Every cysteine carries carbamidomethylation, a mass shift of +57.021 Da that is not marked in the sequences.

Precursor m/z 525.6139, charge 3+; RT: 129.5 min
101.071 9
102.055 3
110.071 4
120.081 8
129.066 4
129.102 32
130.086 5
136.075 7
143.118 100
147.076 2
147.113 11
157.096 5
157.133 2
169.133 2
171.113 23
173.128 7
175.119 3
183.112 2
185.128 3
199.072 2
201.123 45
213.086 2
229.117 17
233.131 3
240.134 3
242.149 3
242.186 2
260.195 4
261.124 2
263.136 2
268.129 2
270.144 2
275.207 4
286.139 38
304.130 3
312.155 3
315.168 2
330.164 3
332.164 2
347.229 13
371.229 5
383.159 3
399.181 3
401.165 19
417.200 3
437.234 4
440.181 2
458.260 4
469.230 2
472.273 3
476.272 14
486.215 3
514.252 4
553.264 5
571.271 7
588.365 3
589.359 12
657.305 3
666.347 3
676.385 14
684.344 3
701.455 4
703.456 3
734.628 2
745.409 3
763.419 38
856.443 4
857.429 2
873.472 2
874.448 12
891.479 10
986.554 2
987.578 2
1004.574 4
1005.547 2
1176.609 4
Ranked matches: {"GIDLGDIQSSIESIK": "99%"}
Mods: none | Cleavages seen: 12 of 14 | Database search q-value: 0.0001 | Protein: Oxysterol-binding protein-related protein 8 (Osbpl8, B9EJ86) | Location: 824-838 | Species: Mus musculus | Measured neutral mass: 1573.820 Da | Order taken from the database: G1-I2, G5-D6
Interpreted peaks: 147.113 is y1; 260.195 is y2; 347.229 is y3; 476.272 is y4; 589.359 is y5; 676.385 is y6; 763.419 is y7; 891.479 is y8; 1176.609 is y11; 171.113 is b2; 286.139 is b3; 571.271 is b6; 129.102 is y1-H2O; 130.086 is y1-NH3; 242.186 is y2-H2O; 458.260 is y4-H2O; 745.409 is y7-H2O; 873.472 is y8-H2O; 874.448 is y8-NH3; 437.234 is y8-H2O²⁺; 986.554 is y9-H2O; 268.129 is b3-H2O; 553.264 is b6-H2O; 666.347 is b7-H2O; 143.118 is a2; 173.128 is int. SI-CO; 183.112 is int. SI-H2O; 201.123 is int. SI; 229.117 is int. ID; 242.149 is int. IQ; 312.155 is int. SIE-H2O; 330.164 is int. SIE; 401.165 is int. DLGD; 417.200 is int. SSIE; 101.071 is immonium Q; 102.055 is immonium E

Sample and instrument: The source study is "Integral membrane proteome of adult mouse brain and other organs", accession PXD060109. Taxon: Mus musculus. Experimental condition: genotype: wild type; material: kidney; extract: integral membrane fraction (carbonate-extracted); time: adult. Peptides were generated by digestion with trypsin.